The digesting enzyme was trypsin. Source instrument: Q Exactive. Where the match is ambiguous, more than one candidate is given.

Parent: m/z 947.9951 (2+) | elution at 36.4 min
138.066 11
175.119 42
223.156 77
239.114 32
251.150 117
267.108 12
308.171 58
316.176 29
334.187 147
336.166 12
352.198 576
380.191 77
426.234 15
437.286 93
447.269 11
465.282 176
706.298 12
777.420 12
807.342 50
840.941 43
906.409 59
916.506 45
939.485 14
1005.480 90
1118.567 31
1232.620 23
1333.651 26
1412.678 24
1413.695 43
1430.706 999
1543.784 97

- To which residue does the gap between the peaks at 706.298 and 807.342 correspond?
  The residue matching the gap of 101.044 is threonine (T), residue mass 101.048.

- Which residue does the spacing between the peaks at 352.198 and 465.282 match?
  Here the gap is 113.084, a match for leucine or isoleucine (L/I) with its residue mass of 113.084.

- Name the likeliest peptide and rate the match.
  ITHLPTNIVVTC(cam)QNER
Confidence: 99%

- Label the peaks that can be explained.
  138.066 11 ?
175.119 42 y1
223.156 77 internal-HL-CO
239.114 32 internal-TH
251.150 117 internal-HL
267.108 12 ?
308.171 58 ?
316.176 29 ?
334.187 147 b3-H2O
336.166 12 ?
352.198 576 b3
380.191 77 ?
426.234 15 internal-LPTN
437.286 93 a4
447.269 11 b4-H2O
465.282 176 b4
706.298 12 y5
777.420 12 b7
807.342 50 y6
840.941 43 ?
906.409 59 y7
916.506 45 ?
939.485 14 prec-NH3²⁺
1005.480 90 y8
1118.567 31 y9
1232.620 23 ?
1333.651 26 y11
1412.678 24 ?
1413.695 43 y12-NH3
1430.706 999 y12
1543.784 97 y13

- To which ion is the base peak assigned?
  That's y12 at m/z 1430.706, in other words the last 12 residues (PTNIVVTCQNER), charge 1+.

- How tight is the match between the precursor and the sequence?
  From the calculated m/z, 947.9938, an error of +1.4 ppm follows.

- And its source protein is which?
  Peptide chain release factor 2 (prfB, Q0RR11), residues 260 to 275.